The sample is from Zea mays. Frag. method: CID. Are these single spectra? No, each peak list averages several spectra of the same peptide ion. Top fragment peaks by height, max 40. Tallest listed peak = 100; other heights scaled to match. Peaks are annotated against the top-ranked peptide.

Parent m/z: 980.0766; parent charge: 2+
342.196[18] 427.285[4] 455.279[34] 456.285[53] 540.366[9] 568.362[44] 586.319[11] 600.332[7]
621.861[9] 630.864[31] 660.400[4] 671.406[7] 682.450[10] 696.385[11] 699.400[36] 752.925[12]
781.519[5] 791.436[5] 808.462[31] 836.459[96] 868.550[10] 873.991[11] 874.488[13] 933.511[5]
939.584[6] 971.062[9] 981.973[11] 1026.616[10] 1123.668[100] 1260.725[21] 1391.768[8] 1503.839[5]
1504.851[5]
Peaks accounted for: 456.285 (y4), 682.450 (y6 +LI), 781.519 (y7 +V), 868.550 (y8 +S), 939.584 (y9 +A), 1026.616 (y10 +S), 1123.668 (y11 +P), 1260.725 (y12 +H), 630.864 (y12++), 1391.768 (y13 +M), 696.385 (y13++), 1504.851 (y14 +L), 752.925 (y14++), 873.991 (y16++ +EL), 342.196 (b3 +LVE), 455.279 (b4 +L), 568.362 (b5 +L), 699.400 (b6 +M), 836.459 (b7 +H), 933.511 (b8 +P), 1503.839 (b14), 621.861 (y12-H2O++), 427.285 (a4), 540.366 (a5), 671.406 (a6), 808.462 (a7), 971.062 (p-H2O++), 874.488 (y16++ isotope)
Putative peptide: LVELLMHPSASVLIPALR
Estimated confidence: 99%
Competing matches: -
Modifications: none; Share of listed intensity explained: 94%; Residues the ladder does not order: L1-V2, P15-R18